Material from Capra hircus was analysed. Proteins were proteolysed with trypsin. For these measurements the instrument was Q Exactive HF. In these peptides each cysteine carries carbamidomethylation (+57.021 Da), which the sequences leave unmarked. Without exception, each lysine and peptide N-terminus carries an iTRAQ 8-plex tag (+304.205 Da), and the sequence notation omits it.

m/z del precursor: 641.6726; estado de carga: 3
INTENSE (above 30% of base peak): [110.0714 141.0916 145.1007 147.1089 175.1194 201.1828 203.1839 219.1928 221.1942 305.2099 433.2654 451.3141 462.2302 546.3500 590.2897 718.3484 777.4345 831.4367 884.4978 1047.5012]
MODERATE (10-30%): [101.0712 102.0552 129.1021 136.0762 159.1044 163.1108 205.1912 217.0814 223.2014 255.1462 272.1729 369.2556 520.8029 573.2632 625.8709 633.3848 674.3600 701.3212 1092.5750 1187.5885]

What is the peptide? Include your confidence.
1. QLSSGVSEIQQTADR (0.99)

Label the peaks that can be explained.
433.2654 b1+, 175.1194 y1+, 777.4345 b5+, 718.3484 y6+, 546.3500 b2+, 831.4367 y7+, 590.2897 y5+, 305.2099 cleaved tag, 1047.5012 y9+, 462.2302 y4+, 102.0552 imm E, 633.3848 b3+, 101.0712 imm Q, 701.3212 y6-NH3+, 1092.5750 b8+, 573.2632 y5-NH3+